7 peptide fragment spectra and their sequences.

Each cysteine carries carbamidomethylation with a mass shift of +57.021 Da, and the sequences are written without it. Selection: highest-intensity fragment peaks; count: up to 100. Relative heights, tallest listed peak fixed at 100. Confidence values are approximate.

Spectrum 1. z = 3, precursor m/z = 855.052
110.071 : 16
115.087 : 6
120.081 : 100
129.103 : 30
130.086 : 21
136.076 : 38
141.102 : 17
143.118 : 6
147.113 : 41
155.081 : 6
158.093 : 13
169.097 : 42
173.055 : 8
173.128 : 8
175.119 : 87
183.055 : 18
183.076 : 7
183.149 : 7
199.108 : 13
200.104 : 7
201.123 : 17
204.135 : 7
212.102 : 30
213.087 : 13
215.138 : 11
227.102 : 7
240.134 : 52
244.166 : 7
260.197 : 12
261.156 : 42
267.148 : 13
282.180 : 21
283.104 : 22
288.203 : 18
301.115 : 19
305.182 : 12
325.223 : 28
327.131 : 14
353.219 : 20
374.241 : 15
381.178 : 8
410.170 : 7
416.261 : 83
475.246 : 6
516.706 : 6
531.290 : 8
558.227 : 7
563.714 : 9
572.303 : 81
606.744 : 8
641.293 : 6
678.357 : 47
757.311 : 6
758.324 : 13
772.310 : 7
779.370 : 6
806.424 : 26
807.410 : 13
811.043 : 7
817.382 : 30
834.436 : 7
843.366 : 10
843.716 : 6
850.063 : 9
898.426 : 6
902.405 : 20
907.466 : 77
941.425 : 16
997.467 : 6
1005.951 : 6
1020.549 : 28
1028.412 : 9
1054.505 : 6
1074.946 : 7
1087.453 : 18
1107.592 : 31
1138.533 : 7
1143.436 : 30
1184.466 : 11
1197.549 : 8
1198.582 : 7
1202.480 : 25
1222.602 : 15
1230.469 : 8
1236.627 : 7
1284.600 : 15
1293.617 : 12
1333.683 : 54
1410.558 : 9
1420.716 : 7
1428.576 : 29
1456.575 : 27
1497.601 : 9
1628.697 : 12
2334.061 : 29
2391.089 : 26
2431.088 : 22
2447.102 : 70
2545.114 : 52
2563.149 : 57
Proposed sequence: DGGPNIEFFQSPESLTQFDQIR + a calcium ion in place of two protons (+37.947 Da) (site open) (confidence 0.90)
Neutral mass: 2562.134 Da
Peak annotations: Imm-F 120.081, y1-NH3 158.093, b2 173.055, y1 175.119, internal GGP 212.102, y2 288.203, b4 327.131, y3 416.261, y4 531.290, y5 678.357, y6 806.424, y7 907.466, y8 1020.549, y9 1107.592, b10 1143.436, a11 1202.480, b11 1230.469, y10 1236.627, y11 1333.683, y12 1420.716, a13 1428.576, b13 1456.575, y19 2334.061, y20 2391.089, y21-NH3 2431.088, precursor 2563.149

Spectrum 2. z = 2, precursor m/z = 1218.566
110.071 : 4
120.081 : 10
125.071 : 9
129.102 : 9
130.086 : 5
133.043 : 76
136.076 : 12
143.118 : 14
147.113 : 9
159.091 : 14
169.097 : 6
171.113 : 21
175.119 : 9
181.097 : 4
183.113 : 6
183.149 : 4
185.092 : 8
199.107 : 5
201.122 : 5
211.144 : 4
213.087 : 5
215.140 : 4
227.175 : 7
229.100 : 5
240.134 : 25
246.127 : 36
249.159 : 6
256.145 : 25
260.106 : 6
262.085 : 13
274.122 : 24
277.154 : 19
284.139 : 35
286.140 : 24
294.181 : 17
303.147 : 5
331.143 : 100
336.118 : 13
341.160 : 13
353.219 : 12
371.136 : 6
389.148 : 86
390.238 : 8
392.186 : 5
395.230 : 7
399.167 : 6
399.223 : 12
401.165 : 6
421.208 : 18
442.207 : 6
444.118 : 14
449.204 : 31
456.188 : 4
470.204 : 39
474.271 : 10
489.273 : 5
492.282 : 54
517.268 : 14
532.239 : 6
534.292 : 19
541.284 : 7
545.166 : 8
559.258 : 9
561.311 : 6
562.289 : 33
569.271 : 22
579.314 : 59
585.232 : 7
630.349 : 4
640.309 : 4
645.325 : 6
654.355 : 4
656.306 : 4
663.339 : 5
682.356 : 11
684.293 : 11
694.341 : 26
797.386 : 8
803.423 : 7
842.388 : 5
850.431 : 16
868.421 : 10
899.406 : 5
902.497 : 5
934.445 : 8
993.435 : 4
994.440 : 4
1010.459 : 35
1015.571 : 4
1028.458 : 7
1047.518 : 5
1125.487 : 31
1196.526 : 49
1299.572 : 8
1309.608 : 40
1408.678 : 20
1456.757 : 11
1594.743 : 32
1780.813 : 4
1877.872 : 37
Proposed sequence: AVCIDPWGEVLADCGVDSPTFK (confidence 0.99)
Mods: only the fixed ones; Matched intensity: 74%; Cleavages seen: 18 of 21; Neutral mass: 2435.117 Da; Stretches of unproven order: A1-V2, I4-D5, G15-V16
Peak annotations: Imm-F 120.081, y1-H2O 129.102, y1-NH3 130.086, Imm-C(cam) 133.043, a2 143.118, y1 147.113, Imm-W 159.091, b2 171.113, internal PT-H2O 181.097, internal SP 185.092, internal PT 199.107, internal DP 213.087, internal CI-CO 246.127, internal PW-CO 256.145, internal VC 260.106, internal CI 274.122, y2-NH3 277.154, internal PW 284.139, internal GEV 286.140, y2 294.181, a3 303.147, b3 331.143, internal PWG 341.160, internal CID 389.148, y3 395.230, internal DPW 399.167, internal GEVL 399.223, internal DSPT 401.165, internal DPWG 456.188, internal PWGE 470.204, y4-H2O 474.271, y4 492.282, b5 559.258, y5-NH3 562.289, internal PWGEV 569.271, y5 579.314, b6 656.306, internal PWGEVL 682.356, y6 694.341, b7 842.388, y8 850.431, b8 899.406, y9-NH3 993.435, y9-NH3 M+1 994.440, y9 1010.459, b9 1028.458, y10 1125.487, y11 1196.526, y12 1309.608, y13 1408.678, y15 1594.743, y16 1780.813, y17 1877.872

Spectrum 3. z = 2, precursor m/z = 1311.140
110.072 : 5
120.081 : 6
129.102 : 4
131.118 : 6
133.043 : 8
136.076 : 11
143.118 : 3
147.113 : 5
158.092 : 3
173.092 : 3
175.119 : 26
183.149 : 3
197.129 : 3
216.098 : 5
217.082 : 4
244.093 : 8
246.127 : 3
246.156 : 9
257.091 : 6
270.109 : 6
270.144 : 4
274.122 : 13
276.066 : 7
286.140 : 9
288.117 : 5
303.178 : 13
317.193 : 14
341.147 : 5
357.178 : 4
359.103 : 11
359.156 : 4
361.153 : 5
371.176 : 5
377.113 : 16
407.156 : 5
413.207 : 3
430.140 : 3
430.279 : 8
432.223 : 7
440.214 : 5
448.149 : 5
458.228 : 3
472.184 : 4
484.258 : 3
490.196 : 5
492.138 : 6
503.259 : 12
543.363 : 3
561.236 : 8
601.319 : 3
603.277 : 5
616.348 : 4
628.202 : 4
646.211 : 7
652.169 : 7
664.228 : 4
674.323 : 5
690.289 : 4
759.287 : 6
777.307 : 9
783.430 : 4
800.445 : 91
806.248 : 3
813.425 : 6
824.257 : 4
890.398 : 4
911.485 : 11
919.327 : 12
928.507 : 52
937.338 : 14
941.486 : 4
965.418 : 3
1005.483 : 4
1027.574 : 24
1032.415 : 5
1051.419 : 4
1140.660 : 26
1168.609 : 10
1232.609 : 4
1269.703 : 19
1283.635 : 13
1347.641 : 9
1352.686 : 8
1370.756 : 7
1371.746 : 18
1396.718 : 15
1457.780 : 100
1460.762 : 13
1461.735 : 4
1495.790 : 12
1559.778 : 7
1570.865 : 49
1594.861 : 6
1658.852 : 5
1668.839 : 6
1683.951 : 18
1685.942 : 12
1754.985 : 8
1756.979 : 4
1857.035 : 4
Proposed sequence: LCSECDTALISTELVQPCLLAAR at M+1 (confidence 0.99)
Mods: only the fixed ones; Matched intensity: 61%; Cleavages seen: 18 of 22; Neutral mass: 2620.265 Da (M+1 peak); Stretches of unproven order: L1-C2, C5-T7, P17-C18
Peak annotations: Imm-C(cam) 133.043, y1-NH3 158.092, internal TA 173.092, y1 175.119, internal SE 217.082, a2 246.127, y2 246.156, internal DTA-H2O 270.109, b2 274.122, internal CD 276.066, internal DTA 288.117, y3 317.193, internal CSE-H2O 359.103, b3 361.153, internal PCL 371.176, internal CSE 377.113, y4 430.279, internal CDTA 448.149, b4-H2O 472.184, internal PCLL 484.258, b4 490.196, internal SECD 492.138, y5 543.363, y7 800.445, y8-NH3 911.485, b8-H2O 919.327, y8 928.507, b8 937.338, y9 1027.574, b9-H2O 1032.415, y10 1140.660, y11 1269.703, y12 1370.756, y13 1457.780, y14 1570.865, y15 1683.951, y16 1754.985

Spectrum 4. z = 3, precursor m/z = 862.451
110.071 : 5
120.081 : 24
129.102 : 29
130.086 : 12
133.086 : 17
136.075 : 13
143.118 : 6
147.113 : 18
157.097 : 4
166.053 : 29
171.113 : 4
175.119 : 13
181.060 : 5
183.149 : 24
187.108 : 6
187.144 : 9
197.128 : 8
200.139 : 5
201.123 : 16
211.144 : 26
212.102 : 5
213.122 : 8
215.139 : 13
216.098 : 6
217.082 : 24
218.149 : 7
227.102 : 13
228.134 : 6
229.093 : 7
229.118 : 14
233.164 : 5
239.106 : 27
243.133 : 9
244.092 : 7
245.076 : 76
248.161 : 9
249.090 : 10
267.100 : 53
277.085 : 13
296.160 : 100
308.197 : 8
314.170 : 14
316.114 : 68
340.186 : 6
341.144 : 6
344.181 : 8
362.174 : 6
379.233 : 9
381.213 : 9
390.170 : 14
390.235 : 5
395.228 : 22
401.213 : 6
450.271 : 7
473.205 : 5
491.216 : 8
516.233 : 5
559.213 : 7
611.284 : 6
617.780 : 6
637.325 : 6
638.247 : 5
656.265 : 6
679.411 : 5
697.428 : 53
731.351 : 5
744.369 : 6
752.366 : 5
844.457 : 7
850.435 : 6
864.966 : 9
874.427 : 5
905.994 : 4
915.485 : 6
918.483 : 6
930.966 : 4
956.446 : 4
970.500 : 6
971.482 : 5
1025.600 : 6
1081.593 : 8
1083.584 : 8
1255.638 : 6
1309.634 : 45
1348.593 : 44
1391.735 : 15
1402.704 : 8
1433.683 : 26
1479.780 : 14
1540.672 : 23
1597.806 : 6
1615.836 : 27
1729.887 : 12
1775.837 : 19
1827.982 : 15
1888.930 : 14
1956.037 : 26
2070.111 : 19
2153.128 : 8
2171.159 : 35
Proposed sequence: DEAVTLEVLPENIVSQLPPIAATK with a calcium ion in place of two protons (+37.947 Da) (unlocalised) (confidence 0.90)
Protein: U3 small nucleolar RNA-associated protein 4 homolog (LOC118281741, A0A9R0F7H1); Residues: 680-703; Neutral mass: 2584.331 Da
Peak annotations: y1-H2O 129.102, y1-NH3 130.086, y1 147.113, y4-NH3++ 187.108, a2 217.082, b2 245.076, y2 248.161, internal LPP 308.197, b3 316.114, internal TLE 344.181, internal PPIA 379.233, y4 390.235, internal PPIAA 450.271, b5 516.233, y7-H2O 679.411, y7 697.428, y16++ 864.966, y17-NH3++ 905.994, b9 970.500, y10 1025.600, b12 1348.593, y15-H2O 1597.806, y15 1615.836, b16 1775.837, y17 1827.982, b17 1888.930, y19 2070.111, y20-H2O 2153.128, y20 2171.159

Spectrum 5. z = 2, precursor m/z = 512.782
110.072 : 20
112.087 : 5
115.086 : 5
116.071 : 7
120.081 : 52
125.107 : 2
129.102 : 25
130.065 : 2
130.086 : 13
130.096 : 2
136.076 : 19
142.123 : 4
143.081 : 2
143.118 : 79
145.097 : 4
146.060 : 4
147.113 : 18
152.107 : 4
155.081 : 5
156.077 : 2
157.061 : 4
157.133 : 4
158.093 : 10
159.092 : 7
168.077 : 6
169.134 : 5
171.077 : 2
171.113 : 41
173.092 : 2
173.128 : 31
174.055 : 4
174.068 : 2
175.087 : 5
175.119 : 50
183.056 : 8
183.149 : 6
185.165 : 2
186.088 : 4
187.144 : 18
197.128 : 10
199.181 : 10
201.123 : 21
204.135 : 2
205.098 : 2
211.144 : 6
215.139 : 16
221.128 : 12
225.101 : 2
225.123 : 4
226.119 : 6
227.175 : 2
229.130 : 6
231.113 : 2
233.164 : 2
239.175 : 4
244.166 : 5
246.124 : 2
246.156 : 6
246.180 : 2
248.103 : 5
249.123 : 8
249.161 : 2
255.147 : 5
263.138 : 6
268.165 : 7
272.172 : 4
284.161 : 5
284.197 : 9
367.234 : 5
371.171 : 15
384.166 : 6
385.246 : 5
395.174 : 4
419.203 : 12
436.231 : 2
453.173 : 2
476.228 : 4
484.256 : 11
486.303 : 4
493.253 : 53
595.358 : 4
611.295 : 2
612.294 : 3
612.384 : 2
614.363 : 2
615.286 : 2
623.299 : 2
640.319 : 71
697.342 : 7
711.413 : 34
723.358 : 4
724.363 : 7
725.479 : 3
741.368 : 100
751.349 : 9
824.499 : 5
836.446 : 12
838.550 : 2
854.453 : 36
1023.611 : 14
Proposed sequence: GLLTFGW[+3.9949]AR (confidence 0.90)
Mods: oxidation to kynurenine on W7; Matched intensity: 60%; Cleavages seen: 7 of 8; Neutral mass: 1023.549 Da; Stretches of unproven order: G1-L2
Peak annotations: Imm-R-NH3 112.087, Imm-F 120.081, a2 143.118, y1-NH3 158.093, Imm-W 159.092, b2 171.113, y1 175.119, internal LT-CO 187.144, internal LT-H2O 197.128, internal LL-CO 199.181, internal FG 205.098, internal LT 215.139, internal TF-CO 221.128, internal LL 227.175, y2-NH3 229.130, internal TF-H2O 231.113, y2 246.156, internal GW[+3.9949] 248.103, internal TF 249.123, b3 284.197, b4-H2O 367.234, b4 385.246, internal FGW[+3.9949] 395.174, y3-NH3 419.203, y3 436.231, y4-NH3 476.228, y4 493.253, y5-NH3 623.299, y5 640.319, y6-H2O 723.358, y6 741.368, y7-H2O 836.446, y7 854.453

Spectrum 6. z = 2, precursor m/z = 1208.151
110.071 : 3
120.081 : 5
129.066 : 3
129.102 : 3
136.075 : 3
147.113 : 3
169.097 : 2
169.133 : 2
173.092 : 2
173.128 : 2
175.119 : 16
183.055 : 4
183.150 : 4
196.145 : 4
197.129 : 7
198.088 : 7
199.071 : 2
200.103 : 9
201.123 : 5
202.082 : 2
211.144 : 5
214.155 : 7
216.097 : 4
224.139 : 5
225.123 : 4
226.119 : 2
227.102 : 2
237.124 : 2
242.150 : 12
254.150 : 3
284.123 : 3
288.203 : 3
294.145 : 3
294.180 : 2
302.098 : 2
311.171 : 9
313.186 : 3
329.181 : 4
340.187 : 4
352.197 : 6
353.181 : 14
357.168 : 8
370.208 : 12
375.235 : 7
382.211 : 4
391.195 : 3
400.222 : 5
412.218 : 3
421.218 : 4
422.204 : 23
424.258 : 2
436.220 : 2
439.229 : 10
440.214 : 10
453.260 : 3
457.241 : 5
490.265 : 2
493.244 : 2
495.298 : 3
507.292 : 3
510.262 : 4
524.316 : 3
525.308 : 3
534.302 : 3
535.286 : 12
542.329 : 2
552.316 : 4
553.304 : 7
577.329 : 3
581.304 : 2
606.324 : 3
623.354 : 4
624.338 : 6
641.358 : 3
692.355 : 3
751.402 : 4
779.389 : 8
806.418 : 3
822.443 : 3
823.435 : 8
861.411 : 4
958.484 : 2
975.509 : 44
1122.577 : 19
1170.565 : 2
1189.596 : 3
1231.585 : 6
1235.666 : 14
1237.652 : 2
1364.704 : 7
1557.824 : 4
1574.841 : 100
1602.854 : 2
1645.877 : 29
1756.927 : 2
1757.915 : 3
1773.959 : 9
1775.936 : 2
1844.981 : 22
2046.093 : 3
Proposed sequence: QLQSIAQAPLELFPVSSTESLR at M+1 (confidence 0.99)
Mods: none; Matched intensity: 72%; Cleavages seen: 16 of 21; Neutral mass: 2414.287 Da (M+1 peak); Stretches of unproven order: Q1-L2, P9-L10, P14-V15, S17-E19
Peak annotations: Imm-F 120.081, internal AP 169.097, internal PV-CO 169.133, internal SI-CO 173.128, y1 175.119, internal PL-CO 183.150, internal PV 197.129, internal QS-H2O 198.088, internal AQ 200.103, internal SI 201.123, internal PL 211.144, a2 214.155, internal QS 216.097, b2-H2O 224.139, b2-NH3 225.123, b2 242.150, y2 288.203, internal LQS-H2O 311.171, internal IAQ 313.186, internal LQS 329.181, internal PLE 340.187, b3-H2O 352.197, b3-NH3 353.181, b3 370.208, y3 375.235, internal QSIA 400.222, b4-H2O 439.229, b4-NH3 440.214, b4 457.241, b5-H2O 552.316, b5-NH3 553.304, b6-H2O 623.354, b6-NH3 624.338, b6 641.358, y6 692.355, b7-H2O 751.402, y7 779.389, b8-H2O 822.443, y15++ 823.435, y9-NH3 958.484, y9 975.509, y10 1122.577, y11 1235.666, y12 1364.704, y14-NH3 1557.824, y14 1574.841, y15 1645.877, y16-NH3 1756.927, y17 1844.981

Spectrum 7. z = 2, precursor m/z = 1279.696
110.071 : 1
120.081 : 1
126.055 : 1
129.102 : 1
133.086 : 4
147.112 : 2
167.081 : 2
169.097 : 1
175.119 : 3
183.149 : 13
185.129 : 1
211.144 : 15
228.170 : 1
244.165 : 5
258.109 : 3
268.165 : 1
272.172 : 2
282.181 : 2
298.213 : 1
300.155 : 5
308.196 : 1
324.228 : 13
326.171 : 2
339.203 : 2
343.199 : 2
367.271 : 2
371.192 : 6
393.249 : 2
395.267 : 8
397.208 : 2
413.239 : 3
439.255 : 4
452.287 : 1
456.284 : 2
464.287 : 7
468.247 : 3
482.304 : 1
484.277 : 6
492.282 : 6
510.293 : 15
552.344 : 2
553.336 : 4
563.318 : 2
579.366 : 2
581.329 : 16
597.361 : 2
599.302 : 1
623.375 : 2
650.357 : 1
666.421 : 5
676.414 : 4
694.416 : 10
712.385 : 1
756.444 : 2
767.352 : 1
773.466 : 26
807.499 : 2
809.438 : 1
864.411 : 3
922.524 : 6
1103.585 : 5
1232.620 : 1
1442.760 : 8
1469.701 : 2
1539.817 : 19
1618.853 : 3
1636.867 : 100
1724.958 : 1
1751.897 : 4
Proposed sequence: PILADALLDPPPIESNEPPPPLPR (confidence 0.99)
Mods: none; Matched intensity: 83%; Cleavages seen: 18 of 23; Neutral mass: 2557.377 Da; Stretches of unproven order: P1-I2, P12-I13, S15-E17, P21-L22
Peak annotations: y1 175.119, a2 183.149, internal LA 185.129, b2 211.144, internal ADA 258.109, y2 272.172, internal ILA 298.213, internal LAD 300.155, internal PPI 308.196, b3 324.228, internal LDP 326.171, a4 367.271, internal LADA 371.192, b4 395.267, internal ILAD 413.239, internal LLDP 439.255, y4 482.304, b5-H2O 492.282, b5 510.293, a6 553.336, b6-H2O 563.318, y5 579.366, b6 581.329, a7 666.421, y6 676.414, b7 694.416, y7-NH3 756.444, y7 773.466, b8 807.499, b9 922.524, y10 1103.585, y11 1232.620, y13 1442.760, y14 1539.817, y15-H2O 1618.853, y15 1636.867, y16 1751.897

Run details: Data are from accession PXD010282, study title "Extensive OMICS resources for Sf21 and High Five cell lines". The study's record names Spodoptera frugiperda and Trichoplusia ni. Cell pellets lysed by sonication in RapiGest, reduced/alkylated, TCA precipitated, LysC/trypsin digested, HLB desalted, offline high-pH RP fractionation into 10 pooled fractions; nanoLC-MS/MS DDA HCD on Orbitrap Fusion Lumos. Cleavage enzyme: trypsin. Where isotope peaks gave a fragment's charge, it was converted to its singly charged m/z.